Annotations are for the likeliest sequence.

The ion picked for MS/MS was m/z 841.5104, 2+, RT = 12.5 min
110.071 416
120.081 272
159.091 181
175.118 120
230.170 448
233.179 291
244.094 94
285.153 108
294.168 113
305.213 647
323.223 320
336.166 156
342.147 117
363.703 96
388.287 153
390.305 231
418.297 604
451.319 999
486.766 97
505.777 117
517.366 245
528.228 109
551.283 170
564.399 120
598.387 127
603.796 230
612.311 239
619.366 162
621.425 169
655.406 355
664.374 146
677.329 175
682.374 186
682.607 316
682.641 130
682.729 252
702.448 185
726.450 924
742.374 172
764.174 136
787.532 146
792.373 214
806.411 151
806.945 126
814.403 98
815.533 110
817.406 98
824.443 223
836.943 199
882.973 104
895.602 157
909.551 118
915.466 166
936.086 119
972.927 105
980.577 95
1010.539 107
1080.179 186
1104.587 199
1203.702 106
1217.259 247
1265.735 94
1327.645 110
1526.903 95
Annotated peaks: {"y1 +K[TMTpro]": 451.319, "y2 +L": 564.399, "y3 +G": 621.425, "y6 +LMD": 980.577, "b1 +[TMTpro]-I": 418.297, "b2 +V": 517.366, "b4 +GQ": 702.448, "b5 +L": 815.533, "a1": 390.305, "a5": 787.532, "int. VGQ": 285.153, "cleaved tag": 305.213}
Likeliest peptide: [TMTpro]-IVGQLMDGLK[TMTpro], 0.99
Molecular formula: C63[13C]14H134N14[15N]4O20S
Precursor mass error: -1.8 ppm
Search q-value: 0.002
Taxon: Homo sapiens
Observed mass: 1681.006 Da

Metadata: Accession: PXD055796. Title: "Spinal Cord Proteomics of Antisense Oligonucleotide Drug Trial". The sample was prepared from Homo sapiens. Urea lysis, LysC/trypsin digestion, HLB desalting, TMT labelling with a pooled internal standard per batch, high-pH reversed-phase offline fractionation, nano C18 180-min gradient, data-dependent HCD MS/MS on Orbitrap Astral. Sample details: run type: fraction series; material: spinal cord tissue; extract: high-pH reversed-phase peptide fraction; fraction: 25. Protein digestion was performed with trypsin. Fragmentation: HCD; instrument: Orbitrap Astral.